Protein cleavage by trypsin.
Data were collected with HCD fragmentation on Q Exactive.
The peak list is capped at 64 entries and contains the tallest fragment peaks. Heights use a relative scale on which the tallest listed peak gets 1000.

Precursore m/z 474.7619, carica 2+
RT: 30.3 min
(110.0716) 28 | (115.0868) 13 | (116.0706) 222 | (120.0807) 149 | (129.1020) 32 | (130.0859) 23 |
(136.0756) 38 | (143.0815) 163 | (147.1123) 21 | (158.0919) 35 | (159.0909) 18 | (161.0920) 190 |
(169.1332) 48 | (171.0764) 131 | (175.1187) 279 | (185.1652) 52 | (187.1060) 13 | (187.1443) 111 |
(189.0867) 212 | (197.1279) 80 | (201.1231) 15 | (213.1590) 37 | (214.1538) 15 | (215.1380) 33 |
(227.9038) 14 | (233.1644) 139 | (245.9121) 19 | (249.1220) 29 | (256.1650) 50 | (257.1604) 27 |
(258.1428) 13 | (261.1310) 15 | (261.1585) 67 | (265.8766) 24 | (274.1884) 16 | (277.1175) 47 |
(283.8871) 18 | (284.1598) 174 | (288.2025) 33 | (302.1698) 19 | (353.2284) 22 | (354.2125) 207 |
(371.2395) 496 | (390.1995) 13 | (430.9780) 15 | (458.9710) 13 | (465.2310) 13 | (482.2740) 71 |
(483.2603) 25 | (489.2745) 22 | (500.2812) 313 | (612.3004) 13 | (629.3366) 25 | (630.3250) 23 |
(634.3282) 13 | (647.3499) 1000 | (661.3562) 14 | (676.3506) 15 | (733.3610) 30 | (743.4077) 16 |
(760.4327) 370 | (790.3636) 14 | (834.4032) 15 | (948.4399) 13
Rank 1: STIFEPVR 0.50 or STLFEPVR 0.50
Observed mass: 947.509 Da
Peak annotations under the best match: [(120.08, "imm F"), (158.09, "y1-NH3"), (161.09, "a2"), (169.13, "internal PV-CO"), (171.08, "b2-H2O"), (175.12, "y1"), (187.14, "internal TI-CO"), (189.09, "b2"), (197.13, "internal PV"), (215.14, "internal TI"), (233.16, "internal IF-CO"), (249.12, "internal FE-CO"), (257.16, "y2-NH3"), (261.16, "internal IF"), (274.19, "y2"), (277.12, "internal FE"), (284.16, "b3-H2O"), (302.17, "b3"), (353.23, "y3-H2O"), (354.21, "y3-NH3"), (371.24, "y3"), (390.20, "internal IFE"), (482.27, "y4-H2O"), (483.26, "y4-NH3"), (500.28, "y4"), (629.34, "y5-H2O"), (630.33, "y5-NH3"), (647.35, "y5"), (743.41, "y6-NH3"), (760.43, "y6")]